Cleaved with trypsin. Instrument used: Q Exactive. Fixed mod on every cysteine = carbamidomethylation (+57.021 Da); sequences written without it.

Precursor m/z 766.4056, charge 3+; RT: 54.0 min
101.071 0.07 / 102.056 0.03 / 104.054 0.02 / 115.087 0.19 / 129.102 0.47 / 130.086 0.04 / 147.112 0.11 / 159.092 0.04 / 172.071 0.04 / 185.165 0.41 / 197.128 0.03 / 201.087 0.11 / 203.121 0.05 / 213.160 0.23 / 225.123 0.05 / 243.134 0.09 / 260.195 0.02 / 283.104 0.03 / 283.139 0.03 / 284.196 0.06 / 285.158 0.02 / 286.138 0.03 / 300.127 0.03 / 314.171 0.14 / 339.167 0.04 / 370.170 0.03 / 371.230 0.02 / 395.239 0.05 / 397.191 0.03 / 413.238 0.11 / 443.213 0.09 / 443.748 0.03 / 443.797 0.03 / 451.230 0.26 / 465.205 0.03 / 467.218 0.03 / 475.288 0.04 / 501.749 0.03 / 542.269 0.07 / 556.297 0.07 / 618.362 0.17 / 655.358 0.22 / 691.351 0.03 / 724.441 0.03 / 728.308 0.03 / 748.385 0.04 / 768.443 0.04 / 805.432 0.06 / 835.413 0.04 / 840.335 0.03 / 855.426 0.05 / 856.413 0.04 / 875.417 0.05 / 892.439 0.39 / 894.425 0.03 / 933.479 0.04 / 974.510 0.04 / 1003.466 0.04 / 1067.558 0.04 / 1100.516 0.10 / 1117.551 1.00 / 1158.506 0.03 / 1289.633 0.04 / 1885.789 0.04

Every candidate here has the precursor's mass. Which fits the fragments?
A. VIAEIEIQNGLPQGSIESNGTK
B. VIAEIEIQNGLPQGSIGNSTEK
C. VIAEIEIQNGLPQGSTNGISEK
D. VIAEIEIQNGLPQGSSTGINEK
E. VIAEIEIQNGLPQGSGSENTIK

VIAEIEIQNGLPQGSGSENTIK, candidate E.

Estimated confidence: confident
Annotation: y1 = 147.11, y2 = 260.20, y4 = 475.29, y6 = 691.35, y7 = 748.39, y8 = 835.41, y9 = 892.44, y11 = 1117.55, b2 = 213.16, b3 = 284.20, b4 = 413.24, b6 = 655.36, b7 = 768.44, b10 = 1067.56, y1-H2O = 129.10, y1-NH3 = 130.09, y9-NH3 = 875.42, y10-NH3 = 1003.47, y10-H2O²⁺ = 501.75, y11-NH3 = 1100.52, a2 = 185.17, int NG = 172.07, int AE = 201.09, int EI-H2O = 225.12, int EI = 243.13, int PQG = 283.14, int QNG = 300.13, int IAE = 314.17, int PQGS = 370.17, int AEIE = 443.21, imm. Q = 101.07, imm. E = 102.06